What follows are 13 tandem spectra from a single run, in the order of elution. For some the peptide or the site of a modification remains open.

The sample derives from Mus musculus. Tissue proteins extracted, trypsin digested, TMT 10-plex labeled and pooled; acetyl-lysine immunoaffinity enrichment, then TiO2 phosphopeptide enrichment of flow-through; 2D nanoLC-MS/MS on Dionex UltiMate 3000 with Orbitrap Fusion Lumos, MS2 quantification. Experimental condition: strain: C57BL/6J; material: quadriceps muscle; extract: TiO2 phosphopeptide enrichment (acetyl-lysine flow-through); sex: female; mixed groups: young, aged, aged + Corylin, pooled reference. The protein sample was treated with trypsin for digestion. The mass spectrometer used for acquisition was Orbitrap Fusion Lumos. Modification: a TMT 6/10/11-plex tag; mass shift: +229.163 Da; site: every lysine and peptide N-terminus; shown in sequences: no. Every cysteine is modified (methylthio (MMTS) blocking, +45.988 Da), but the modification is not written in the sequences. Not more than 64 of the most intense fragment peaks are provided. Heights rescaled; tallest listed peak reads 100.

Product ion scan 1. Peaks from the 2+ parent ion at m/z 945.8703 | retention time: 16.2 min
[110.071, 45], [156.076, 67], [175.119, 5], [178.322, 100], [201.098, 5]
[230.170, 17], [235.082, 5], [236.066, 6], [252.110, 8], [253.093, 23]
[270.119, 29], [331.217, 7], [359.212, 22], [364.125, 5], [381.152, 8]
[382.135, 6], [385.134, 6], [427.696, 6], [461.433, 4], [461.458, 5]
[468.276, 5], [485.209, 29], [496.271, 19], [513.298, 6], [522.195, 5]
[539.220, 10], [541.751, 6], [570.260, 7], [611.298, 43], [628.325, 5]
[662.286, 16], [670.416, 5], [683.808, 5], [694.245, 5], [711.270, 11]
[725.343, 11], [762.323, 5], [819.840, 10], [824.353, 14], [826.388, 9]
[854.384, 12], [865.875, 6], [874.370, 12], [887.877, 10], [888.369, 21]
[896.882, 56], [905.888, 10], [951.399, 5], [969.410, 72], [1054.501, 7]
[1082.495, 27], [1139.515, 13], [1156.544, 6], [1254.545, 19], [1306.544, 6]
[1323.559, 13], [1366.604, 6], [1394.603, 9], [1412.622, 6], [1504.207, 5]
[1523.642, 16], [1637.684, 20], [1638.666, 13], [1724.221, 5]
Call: EHDNEDLGDS[+79.9663]AENH
Probability: 99%
Mass error: -0.4 ppm | Bond coverage: 12 of 13 | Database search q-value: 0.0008
Annotated peaks: {"110.071": "imm(H)", "156.076": "y1", "230.170": "whole tag", "252.110": "y2-H2O", "253.093": "y2-NH3", "270.119": "y2", "331.217": "a1", "359.212": "b1", "381.152": "y3-H2O", "382.135": "y3-NH3", "468.276": "a2", "496.271": "b2", "539.220": "y5-H3PO4", "541.751": "b7 2+", "570.260": "b8 2+", "611.298": "b3", "662.286": "b10-H3PO4 2+", "711.270": "b10 2+", "725.343": "b4", "762.323": "b12-H3PO4 2+", "824.353": "y8-H3PO4", "826.388": "a5", "854.384": "b5", "896.882": "parent-H3PO4 2+", "951.399": "b6-H2O", "969.410": "b6", "1054.501": "a7", "1082.495": "b7", "1139.515": "b8", "1254.545": "b9", "1323.559": "b10-H3PO4", "1394.603": "b11-H3PO4", "1523.642": "b12-H3PO4", "1637.684": "b13-H3PO4"}

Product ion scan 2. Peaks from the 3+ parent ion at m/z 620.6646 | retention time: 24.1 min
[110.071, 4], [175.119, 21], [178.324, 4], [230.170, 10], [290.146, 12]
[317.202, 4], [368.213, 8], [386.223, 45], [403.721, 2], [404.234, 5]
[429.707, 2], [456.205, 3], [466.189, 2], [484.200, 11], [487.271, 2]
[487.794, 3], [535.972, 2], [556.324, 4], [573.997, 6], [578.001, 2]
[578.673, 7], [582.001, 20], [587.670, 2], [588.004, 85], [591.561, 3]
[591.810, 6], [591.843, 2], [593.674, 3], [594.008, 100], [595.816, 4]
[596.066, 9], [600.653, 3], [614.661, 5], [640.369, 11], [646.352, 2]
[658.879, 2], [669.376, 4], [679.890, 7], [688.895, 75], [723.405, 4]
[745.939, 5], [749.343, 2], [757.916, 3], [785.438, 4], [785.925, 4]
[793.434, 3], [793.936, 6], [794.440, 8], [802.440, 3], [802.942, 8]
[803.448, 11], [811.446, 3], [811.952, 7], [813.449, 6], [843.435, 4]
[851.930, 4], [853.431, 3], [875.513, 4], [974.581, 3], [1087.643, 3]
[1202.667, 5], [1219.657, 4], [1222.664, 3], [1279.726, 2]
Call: SS[+79.9663]PPAHVKVEDR
Probability: 99%
Mass error: +0.6 ppm | Bond coverage: 9 of 11
Annotated peaks: {"110.071": "imm(H)", "175.119": "y1", "230.170": "whole tag", "290.146": "y2", "317.202": "b1", "386.223": "b2-H3PO4", "456.205": "a2", "466.189": "b2-H2O", "484.200": "b2", "487.794": "y6 2+", "556.324": "y7 2+", "588.004": "parent-H3PO4 3+", "591.843": "y8 2+", "614.661": "parent-H2O 3+", "640.369": "y9 2+", "679.890": "y10-H2O 2+", "688.895": "y10 2+", "723.405": "y11-H3PO4 2+", "749.343": "b5", "785.925": "b10 2+", "794.440": "b11-H3PO4 2+", "843.435": "b11 2+", "875.513": "y5", "974.581": "y6", "1279.726": "y9"}

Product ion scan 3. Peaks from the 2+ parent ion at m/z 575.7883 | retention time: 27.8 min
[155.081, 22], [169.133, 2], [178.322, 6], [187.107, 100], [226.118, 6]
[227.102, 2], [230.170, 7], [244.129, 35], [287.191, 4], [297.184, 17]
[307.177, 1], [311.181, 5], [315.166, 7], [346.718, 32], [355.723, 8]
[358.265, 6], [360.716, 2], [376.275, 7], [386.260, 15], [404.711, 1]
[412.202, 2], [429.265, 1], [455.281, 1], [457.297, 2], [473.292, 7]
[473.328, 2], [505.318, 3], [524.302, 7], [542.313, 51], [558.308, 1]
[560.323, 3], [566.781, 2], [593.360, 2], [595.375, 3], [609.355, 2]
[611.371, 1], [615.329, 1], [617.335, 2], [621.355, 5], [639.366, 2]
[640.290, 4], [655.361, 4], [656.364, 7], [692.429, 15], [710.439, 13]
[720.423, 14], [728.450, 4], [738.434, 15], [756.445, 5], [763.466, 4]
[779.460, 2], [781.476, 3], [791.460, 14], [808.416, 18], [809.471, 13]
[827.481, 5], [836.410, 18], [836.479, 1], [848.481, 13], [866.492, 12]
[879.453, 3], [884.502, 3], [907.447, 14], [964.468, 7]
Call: GVSS[+79.9663]PVAGPA
Probability: 99%
Mass error: -1.2 ppm | Bond coverage: 7 of 9 | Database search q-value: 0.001
Annotated peaks: {"155.081": "internal-GP", "187.107": "y2", "226.118": "y3-H2O", "230.170": "whole tag", "244.129": "y3", "287.191": "b1", "315.166": "y4", "358.265": "a2", "386.260": "b2", "455.281": "b3-H2O", "473.292": "b3", "542.313": "b4-H3PO4", "566.781": "parent-H2O 2+", "639.366": "b5-H3PO4", "640.290": "b4", "738.434": "b6-H3PO4", "808.416": "a6", "809.471": "b7-H3PO4", "836.410": "b6", "866.492": "b8-H3PO4", "879.453": "a7", "907.447": "b7", "964.468": "b8"}

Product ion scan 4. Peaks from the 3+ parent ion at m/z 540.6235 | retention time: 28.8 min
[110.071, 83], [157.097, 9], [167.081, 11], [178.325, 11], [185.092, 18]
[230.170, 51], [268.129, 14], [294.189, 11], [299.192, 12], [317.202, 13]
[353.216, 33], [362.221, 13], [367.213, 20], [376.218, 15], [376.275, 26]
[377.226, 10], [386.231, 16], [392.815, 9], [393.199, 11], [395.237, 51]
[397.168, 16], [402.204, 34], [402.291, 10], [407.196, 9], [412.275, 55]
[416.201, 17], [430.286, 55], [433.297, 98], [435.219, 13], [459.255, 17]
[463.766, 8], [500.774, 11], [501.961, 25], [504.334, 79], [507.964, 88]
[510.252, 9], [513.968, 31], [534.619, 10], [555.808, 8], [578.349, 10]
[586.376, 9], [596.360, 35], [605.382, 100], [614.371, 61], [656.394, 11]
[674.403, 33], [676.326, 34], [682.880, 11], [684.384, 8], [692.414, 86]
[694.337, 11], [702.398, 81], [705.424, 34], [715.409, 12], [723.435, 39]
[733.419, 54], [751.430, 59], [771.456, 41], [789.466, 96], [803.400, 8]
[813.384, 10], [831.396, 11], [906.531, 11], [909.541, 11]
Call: S[+79.9663]IPSHPSTAGK
Probability: 98%
Mass error: +0.1 ppm | Bond coverage: 9 of 10
Annotated peaks: {"110.071": "imm(H)", "157.097": "internal-PS-CO", "167.081": "internal-PS-H2O", "185.092": "internal-PS", "230.170": "whole tag", "294.189": "y4-H2O 2+", "367.213": "b5-H3PO4 2+", "376.275": "y1", "386.231": "y6-H2O 2+", "395.237": "y6 2+", "397.168": "b1", "407.196": "b5-H2O 2+", "412.275": "b2-H3PO4", "416.201": "b5 2+", "433.297": "y2", "459.255": "b7-H3PO4 2+", "463.766": "y7 2+", "504.334": "y3", "507.964": "parent-H3PO4 3+", "510.252": "b2", "534.619": "parent-H2O 3+", "555.808": "y9 2+", "596.360": "b4-H3PO4", "605.382": "y4", "674.403": "y5-H2O", "676.326": "b4-H2O", "692.414": "y5", "694.337": "b4", "733.419": "b5-H3PO4", "771.456": "y6-H2O", "789.466": "y6", "803.400": "a5", "813.384": "b5-H2O", "831.396": "b5"}

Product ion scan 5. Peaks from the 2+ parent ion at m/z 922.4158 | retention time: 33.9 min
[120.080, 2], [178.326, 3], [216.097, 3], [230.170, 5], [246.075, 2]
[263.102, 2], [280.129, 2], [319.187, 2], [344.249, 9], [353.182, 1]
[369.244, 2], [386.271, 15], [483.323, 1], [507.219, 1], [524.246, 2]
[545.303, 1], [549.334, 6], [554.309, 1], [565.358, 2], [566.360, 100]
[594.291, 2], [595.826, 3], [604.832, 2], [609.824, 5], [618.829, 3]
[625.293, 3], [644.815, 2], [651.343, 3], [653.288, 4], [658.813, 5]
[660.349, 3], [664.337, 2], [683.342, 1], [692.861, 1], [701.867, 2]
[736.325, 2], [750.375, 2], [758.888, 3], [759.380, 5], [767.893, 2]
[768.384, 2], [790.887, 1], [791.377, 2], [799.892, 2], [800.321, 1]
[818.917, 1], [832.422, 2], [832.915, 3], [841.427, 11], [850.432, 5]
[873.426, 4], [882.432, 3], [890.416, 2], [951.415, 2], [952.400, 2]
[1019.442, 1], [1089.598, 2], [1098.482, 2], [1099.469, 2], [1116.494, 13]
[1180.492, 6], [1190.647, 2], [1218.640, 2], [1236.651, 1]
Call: RPT[+79.9663]PPASGNEM[+15.9949]TNF
Probability: 65%
Annotated peaks: {"120.080": "imm(F)", "216.097": "internal-TN", "230.170": "whole tag", "263.102": "y2-NH3", "280.129": "y2", "353.182": "internal-PPAS", "386.271": "b1", "483.323": "b2", "524.246": "internal-PPASGN", "545.303": "b9-H3PO4 2+", "566.360": "b3-H3PO4", "594.291": "b9 2+", "609.824": "b10-H3PO4 2+", "658.813": "b10 2+", "664.337": "b3", "683.342": "b11-H3PO4 2+", "790.887": "b13-H3PO4 2+", "873.426": "parent-H3PO4 2+", "890.416": "parent-CH4SO 2+", "1019.442": "y10-CH4SO", "1089.598": "b9-H3PO4", "1116.494": "y11-CH4SO", "1180.492": "y11", "1218.640": "b10-H3PO4"}

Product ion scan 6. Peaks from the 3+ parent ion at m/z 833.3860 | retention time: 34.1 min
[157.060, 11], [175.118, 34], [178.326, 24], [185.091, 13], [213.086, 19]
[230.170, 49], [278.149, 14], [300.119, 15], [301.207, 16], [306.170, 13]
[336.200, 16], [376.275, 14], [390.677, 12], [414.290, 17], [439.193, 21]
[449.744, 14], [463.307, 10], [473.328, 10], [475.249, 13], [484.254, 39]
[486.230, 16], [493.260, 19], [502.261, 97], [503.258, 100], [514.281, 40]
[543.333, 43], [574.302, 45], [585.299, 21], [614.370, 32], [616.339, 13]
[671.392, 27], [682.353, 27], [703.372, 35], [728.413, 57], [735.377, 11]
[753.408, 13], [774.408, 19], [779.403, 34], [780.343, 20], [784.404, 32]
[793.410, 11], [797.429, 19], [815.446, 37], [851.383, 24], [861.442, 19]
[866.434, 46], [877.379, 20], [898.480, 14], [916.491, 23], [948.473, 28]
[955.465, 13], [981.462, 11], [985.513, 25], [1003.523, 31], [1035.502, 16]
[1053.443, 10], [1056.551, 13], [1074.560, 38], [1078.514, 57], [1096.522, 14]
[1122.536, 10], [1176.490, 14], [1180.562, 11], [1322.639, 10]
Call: ALEAGGSTSAM[+15.9949]TPDS[+79.9663]PPTPTQ[+0.9840]R
Probability: 90%
Mass error: +4.6 ppm | Bond coverage: 13 of 21
Annotated peaks: {"175.118": "y1", "185.091": "internal-PD-CO", "213.086": "internal-PD", "230.170": "whole tag", "301.207": "b1", "414.290": "b2", "484.254": "y4-H2O", "502.261": "y4", "543.333": "b3", "585.299": "y5-H2O", "614.370": "b4", "671.392": "b5", "682.353": "y6-H2O", "728.413": "b6", "779.403": "y7-H2O", "815.446": "b7", "866.434": "y8-H3PO4", "898.480": "b8-H2O", "916.491": "b8", "981.462": "y9-H3PO4", "985.513": "b9-H2O", "1003.523": "b9", "1056.551": "b10-H2O", "1074.560": "b10", "1078.514": "y10-H3PO4", "1176.490": "y10", "1322.639": "b12"}

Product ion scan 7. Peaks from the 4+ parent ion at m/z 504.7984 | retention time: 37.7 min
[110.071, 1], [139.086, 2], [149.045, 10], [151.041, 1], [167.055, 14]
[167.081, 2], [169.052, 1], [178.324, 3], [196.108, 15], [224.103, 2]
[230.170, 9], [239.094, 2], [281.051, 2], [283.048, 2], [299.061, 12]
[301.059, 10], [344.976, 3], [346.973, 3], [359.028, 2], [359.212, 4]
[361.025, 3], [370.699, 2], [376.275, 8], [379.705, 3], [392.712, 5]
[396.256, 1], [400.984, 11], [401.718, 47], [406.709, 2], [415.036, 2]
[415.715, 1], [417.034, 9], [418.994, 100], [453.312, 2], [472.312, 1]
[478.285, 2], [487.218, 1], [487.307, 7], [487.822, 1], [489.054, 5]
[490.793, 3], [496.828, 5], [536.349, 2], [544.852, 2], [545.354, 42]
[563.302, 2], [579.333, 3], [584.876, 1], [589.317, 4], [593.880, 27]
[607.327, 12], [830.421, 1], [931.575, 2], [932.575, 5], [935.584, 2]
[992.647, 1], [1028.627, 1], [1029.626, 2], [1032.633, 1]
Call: EFTGS[-18.0106]PPPSATKK
Probability: 85%
Mass error: -0.8 ppm | Bond coverage: 7 of 12
Annotated peaks: {"224.103": "internal-GS[-18.0106]P", "230.170": "whole tag", "359.212": "b1", "376.275": "y1", "396.256": "y7 3+", "453.312": "y4 2+", "478.285": "a2", "487.822": "y5-H2O 2+", "496.828": "y5 2+", "536.349": "y6-H2O 2+", "545.354": "y6 2+", "579.333": "a3", "584.876": "y7-H2O 2+", "589.317": "b3-H2O", "593.880": "y7 2+", "607.327": "b3", "830.421": "b6", "992.647": "y5"}

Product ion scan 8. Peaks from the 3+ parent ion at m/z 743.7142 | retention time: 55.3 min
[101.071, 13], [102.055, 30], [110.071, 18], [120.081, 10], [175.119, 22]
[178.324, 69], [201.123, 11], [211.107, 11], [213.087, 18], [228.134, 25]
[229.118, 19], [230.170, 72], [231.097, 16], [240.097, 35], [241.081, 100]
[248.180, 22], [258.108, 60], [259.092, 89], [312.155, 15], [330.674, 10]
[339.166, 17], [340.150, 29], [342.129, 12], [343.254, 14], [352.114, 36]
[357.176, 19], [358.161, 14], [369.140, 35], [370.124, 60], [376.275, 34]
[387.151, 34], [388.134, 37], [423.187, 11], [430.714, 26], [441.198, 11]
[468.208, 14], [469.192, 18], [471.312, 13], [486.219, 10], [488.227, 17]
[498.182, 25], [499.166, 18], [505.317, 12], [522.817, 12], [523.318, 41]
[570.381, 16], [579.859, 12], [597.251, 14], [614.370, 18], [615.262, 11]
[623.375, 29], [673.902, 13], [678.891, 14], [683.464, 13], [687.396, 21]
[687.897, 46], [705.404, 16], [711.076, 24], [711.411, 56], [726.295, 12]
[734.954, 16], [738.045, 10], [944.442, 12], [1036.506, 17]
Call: IQVLQQQ[+0.9840]ADDAEERAER
Probability: 25%
Other possibilities: IQVLQQ[+0.9840]QADDAEERAER (prob. 20%); IQVLQQQADDAEERAER as its M+1 isotope (prob. 20%); IQVLQ[+0.9840]QQADDAEERAER (prob. 15%)
Annotated peaks (best match): {"101.071": "imm(Q)", "102.055": "imm(E)", "175.119": "y1", "230.170": "whole tag", "330.674": "y5 2+", "343.254": "b1", "430.714": "y7 2+", "471.312": "b2", "488.227": "y8 2+", "570.381": "b3", "683.464": "b4", "738.045": "parent-NH3 3+"}

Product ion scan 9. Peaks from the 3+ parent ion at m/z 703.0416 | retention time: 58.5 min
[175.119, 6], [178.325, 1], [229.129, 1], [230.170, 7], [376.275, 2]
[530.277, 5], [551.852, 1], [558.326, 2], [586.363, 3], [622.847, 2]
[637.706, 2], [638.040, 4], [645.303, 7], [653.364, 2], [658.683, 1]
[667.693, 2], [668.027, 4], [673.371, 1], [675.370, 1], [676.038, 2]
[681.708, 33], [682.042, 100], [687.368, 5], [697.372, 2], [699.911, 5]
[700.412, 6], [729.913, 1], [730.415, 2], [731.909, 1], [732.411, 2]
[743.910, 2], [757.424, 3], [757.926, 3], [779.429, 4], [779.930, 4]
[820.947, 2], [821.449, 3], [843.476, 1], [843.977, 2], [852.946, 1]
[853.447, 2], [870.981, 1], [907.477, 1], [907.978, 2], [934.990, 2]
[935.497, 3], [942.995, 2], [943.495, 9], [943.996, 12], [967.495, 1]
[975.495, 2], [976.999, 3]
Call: GQDDLKEQ[+0.9840]LAM[+15.9949]VER
Probability: 90%
Mass error: -0.1 ppm | Bond coverage: 10 of 13 | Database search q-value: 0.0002
Annotated peaks: {"175.119": "y1", "230.170": "whole tag", "530.277": "b3", "558.326": "b6 2+", "622.847": "b7 2+", "645.303": "b4", "675.370": "y9 2+", "681.708": "parent-CH4SO 3+", "687.368": "b8 2+", "697.372": "parent-NH3 3+", "699.911": "y10-CH4SO 2+", "700.412": "y10-CH4SO 2+ isotope", "731.909": "y10 2+", "743.910": "b9 2+", "779.429": "b10 2+", "779.930": "b10 2+ isotope", "852.946": "b11 2+", "853.447": "b11 2+ isotope"}

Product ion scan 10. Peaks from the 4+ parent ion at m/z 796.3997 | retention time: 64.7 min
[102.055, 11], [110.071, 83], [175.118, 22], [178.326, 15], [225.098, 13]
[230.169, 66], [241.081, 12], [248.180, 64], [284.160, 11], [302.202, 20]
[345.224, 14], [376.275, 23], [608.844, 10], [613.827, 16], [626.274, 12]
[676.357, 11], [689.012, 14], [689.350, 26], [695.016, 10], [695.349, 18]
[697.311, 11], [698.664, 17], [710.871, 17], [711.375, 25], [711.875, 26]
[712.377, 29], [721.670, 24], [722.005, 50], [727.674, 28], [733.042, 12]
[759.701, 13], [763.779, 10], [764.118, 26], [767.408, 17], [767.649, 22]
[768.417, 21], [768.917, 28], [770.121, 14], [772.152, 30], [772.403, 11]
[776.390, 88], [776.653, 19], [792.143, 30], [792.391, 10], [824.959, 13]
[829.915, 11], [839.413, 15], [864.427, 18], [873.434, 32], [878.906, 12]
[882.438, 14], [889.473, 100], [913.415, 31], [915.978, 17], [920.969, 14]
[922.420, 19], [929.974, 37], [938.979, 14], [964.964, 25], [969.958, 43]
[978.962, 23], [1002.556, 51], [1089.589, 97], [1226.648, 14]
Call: S[+79.9663]TQAAEDKEEESLHSIISNTEAVR
Probability: 80%
Other possibilities: ST[+79.9663]QAAEDKEEESLHSIISNTEAVR (prob. 20%)
Annotated peaks (best match): {"102.055": "imm(E)", "110.071": "imm(H)", "175.118": "y1", "225.098": "internal-HS", "230.169": "whole tag", "345.224": "y3", "613.827": "y11 2+", "626.274": "b3", "689.350": "y6", "697.311": "b4", "698.664": "b14 3+", "727.674": "b15 3+", "776.390": "y7", "792.143": "parent-NH3 4+", "792.391": "parent-NH3 4+ isotope", "829.915": "b11-H3PO4 2+", "873.434": "b12-H3PO4 2+", "878.906": "b11 2+", "889.473": "y8", "913.415": "b12-H2O 2+", "922.420": "b12 2+", "929.974": "b13-H3PO4 2+", "969.958": "b13-H2O 2+", "978.962": "b13 2+", "1002.556": "y9", "1089.589": "y10", "1226.648": "y11"}

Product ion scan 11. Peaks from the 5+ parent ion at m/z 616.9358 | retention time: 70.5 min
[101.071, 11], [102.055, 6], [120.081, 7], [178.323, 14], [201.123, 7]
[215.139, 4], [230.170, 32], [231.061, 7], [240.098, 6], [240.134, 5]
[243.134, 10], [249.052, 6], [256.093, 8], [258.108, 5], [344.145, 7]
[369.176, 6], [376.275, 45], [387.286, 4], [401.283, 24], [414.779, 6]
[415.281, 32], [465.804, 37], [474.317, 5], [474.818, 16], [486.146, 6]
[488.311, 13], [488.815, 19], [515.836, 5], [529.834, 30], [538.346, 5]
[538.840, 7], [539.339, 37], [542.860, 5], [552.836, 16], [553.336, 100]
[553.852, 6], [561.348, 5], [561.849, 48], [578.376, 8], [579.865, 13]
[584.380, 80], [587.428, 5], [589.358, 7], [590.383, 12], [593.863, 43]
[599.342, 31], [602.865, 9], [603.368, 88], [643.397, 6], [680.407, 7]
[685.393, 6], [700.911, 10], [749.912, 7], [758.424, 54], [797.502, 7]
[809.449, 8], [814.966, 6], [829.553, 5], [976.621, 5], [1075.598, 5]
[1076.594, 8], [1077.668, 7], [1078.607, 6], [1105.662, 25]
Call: none found

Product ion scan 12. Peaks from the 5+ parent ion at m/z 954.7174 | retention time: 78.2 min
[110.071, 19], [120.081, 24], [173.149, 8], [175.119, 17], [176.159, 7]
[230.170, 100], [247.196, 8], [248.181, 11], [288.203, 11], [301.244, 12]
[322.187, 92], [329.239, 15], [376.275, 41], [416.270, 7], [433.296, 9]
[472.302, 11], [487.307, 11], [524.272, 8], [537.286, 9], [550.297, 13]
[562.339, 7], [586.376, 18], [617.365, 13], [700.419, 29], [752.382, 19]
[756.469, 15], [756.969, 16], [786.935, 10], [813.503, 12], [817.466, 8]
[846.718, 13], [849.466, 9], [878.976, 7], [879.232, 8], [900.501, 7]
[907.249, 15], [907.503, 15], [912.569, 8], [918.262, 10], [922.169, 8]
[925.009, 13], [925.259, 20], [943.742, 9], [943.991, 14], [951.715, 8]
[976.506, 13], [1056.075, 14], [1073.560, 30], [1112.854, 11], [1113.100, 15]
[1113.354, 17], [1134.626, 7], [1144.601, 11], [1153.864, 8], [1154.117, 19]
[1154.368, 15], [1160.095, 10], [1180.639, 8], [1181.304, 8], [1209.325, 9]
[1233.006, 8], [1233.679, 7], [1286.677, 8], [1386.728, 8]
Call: VSAVNIVGQGKPSFCTKPITCKDELAPPTLDLDFR as its M+1 isotope
Probability: 85%
Bond coverage: 16 of 34
Annotated peaks: {"120.081": "imm(F)", "175.119": "y1", "230.170": "whole tag", "301.244": "a1", "322.187": "y2", "329.239": "b1", "416.270": "b2", "487.307": "b3", "524.272": "internal-PPTLD", "537.286": "y9 2+", "550.297": "y4", "586.376": "b4", "700.419": "b5", "756.469": "b11 2+", "756.969": "b11 2+ isotope", "813.503": "b6", "817.466": "b17 3+", "912.569": "b7", "976.506": "y8", "1073.560": "y9", "1144.601": "y10", "1160.095": "y18 2+", "1386.728": "y12"}

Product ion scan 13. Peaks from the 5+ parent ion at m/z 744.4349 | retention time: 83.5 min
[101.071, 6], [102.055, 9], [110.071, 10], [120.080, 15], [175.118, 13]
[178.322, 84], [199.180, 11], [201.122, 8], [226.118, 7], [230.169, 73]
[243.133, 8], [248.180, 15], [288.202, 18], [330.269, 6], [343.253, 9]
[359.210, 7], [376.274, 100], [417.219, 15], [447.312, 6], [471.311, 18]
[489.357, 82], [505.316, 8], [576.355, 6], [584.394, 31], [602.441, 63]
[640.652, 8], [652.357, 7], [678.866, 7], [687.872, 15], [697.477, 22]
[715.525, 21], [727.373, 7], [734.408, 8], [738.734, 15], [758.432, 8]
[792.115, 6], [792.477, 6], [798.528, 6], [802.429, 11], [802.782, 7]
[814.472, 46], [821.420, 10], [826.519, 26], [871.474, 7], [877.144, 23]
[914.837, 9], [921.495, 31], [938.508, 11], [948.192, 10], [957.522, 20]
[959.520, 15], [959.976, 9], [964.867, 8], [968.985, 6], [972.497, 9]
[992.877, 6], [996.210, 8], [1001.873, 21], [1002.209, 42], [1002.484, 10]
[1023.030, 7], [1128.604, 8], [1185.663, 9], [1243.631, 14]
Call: LQLLEPFDKW[+31.9898]DGKDLEDLQILIK
Probability: 85%
Mass error: -0.9 ppm | Bond coverage: 12 of 22 | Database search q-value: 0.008
Annotated peaks: {"101.071": "imm(Q)", "102.055": "imm(E)", "120.080": "imm(F)", "230.169": "whole tag", "243.133": "internal-LE", "343.253": "b1", "376.274": "y1", "471.311": "b2", "489.357": "y2", "584.394": "b3", "602.441": "y3", "697.477": "b4", "715.525": "y4", "798.528": "a5", "826.519": "b5", "921.495": "b17 3+", "938.508": "b11 2+", "1001.873": "b19 3+", "1002.209": "b19 3+ isotope", "1185.663": "b8"}